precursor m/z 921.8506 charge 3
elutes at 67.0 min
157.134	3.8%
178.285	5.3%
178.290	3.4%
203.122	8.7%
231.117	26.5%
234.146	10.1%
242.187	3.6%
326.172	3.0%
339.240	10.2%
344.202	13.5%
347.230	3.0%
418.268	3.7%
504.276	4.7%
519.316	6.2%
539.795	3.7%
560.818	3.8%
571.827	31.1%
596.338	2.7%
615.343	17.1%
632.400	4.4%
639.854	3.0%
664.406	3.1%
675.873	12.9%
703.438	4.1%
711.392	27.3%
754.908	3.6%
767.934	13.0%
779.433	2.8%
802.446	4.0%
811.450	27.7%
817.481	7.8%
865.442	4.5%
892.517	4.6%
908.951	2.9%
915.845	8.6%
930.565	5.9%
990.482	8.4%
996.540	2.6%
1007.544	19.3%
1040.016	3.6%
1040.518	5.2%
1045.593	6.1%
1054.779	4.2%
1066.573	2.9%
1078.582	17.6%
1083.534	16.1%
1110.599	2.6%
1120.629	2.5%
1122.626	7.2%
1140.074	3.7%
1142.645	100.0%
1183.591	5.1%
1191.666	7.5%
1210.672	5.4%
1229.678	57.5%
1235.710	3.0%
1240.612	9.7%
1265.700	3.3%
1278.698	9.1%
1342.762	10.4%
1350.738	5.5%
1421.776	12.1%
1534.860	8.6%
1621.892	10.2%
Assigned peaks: 203.12 [a2]; 231.12 [b2]; 234.15 [y2]; 242.19 [int(LK)]; 326.17 [int(PEV)]; 339.24 [int(PLK)]; 344.20 [b3]; 347.23 [y3]; 418.27 [y4]; 519.32 [y5]; 571.83 [y11 2+]; 615.34 [y12 2+]; 632.40 [y6]; 664.41 [int(PLKPEV)]; 675.87 [b12 2+]; 703.44 [y7]; 711.39 [b13 2+]; 767.93 [b14 2+]; 802.45 [b15-H2O 2+]; 811.45 [b15 2+]; 817.48 [y8]; 915.85 [prec-H2O 3+]; 930.57 [y9]; 1045.59 [y10]; 1066.57 [b20 2+]; 1122.63 [b10]; 1142.65 [y11]; 1210.67 [y23 2+]; 1229.68 [y12]; 1235.71 [b11]; 1265.70 [b24 2+]; 1342.76 [y13]; 1350.74 [b12]; 1421.78 [b13]; 1534.86 [b14]; 1621.89 [b15]
Best hit: VMIPLKPEVDIDALSPDLNALTAISK
ID confidence: 99%
PTMs: none | Calculated mass: 2762.5140 Da | Matched intensity: 75% | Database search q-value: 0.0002 | Residues the ladder does not order: V1-M2, P4-D10, S25-K26

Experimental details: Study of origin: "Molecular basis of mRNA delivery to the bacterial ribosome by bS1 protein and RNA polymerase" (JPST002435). The sample was sourced from Escherichia coli. Protein digestion was performed with trypsin. MS/MS on Orbitrap Fusion Lumos, fragmentation by HCD.